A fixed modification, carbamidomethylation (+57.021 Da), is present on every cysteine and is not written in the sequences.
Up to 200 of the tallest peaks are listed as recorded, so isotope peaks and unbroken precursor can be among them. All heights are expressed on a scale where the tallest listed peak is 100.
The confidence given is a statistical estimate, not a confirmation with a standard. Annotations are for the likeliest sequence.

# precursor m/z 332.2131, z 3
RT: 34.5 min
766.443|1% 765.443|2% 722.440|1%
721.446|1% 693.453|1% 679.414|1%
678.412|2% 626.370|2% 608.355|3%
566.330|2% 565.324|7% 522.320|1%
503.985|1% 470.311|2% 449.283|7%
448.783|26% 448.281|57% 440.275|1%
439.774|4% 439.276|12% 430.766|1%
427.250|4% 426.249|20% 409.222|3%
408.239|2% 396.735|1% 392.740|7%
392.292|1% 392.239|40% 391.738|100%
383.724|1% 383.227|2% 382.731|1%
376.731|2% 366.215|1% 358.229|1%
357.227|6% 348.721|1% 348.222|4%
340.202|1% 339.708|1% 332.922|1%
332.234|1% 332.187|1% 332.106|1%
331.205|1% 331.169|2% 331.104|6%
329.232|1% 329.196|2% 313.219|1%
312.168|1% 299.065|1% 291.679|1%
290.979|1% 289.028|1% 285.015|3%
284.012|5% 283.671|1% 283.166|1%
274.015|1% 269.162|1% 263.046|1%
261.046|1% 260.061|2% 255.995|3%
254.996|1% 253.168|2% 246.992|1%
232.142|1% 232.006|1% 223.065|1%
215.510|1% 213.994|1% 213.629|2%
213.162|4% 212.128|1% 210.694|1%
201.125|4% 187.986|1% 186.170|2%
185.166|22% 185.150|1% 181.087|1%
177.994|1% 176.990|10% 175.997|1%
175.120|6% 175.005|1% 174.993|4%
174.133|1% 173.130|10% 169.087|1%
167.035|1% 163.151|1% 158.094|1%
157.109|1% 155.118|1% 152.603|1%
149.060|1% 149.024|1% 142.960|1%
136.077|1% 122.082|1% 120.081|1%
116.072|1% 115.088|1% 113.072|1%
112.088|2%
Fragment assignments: {"112.088": "imm(R-NH3)", "157.109": "y1-H2O", "158.094": "y1-NH3", "173.130": "internal LS-CO", "174.133": "internal LS-CO isotope", "175.120": "y1", "185.166": "a2", "186.170": "a2 isotope", "201.125": "internal LS", "213.162": "b2", "213.629": "y4^2+", "232.142": "y2", "283.166": "y5-NH3^2+", "291.679": "y5^2+", "312.168": "y3-NH3", "329.196": "y3", "339.708": "y6-NH3^2+", "348.222": "y6^2+", "348.721": "y6^2+ isotope", "357.227": "internal SLR", "358.229": "internal SLR isotope", "382.731": "y7-H2O^2+", "383.227": "y7-NH3^2+", "391.738": "y7^2+", "392.239": "y7^2+ isotope", "392.740": "y7^2+ 2nd isotope", "408.239": "y4-H2O", "409.222": "y4-NH3", "426.249": "y4", "427.250": "y4 isotope", "439.276": "y8-H2O^2+", "439.774": "y8-H2O^2+ isotope", "440.275": "y8-H2O^2+ 2nd isotope", "448.281": "y8^2+", "448.783": "y8^2+ isotope", "449.283": "y8^2+ 2nd isotope", "470.311": "internal LSLR", "565.324": "y5-NH3", "566.330": "y5-NH3 isotope", "678.412": "y6-NH3", "679.414": "y6-NH3 isotope", "765.443": "y7-NH3", "766.443": "y7-NH3 isotope"}
Interpretation: VLSLRPPGR (confidence 99%)
Modifications: none; Elemental formula: C44H79N15O11; Intensity explained: 83%; Bonds covered: 8 of 8; Measured neutral mass: 993.617 Da

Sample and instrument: organism=Homo sapiens. Fragmentation used: HCD.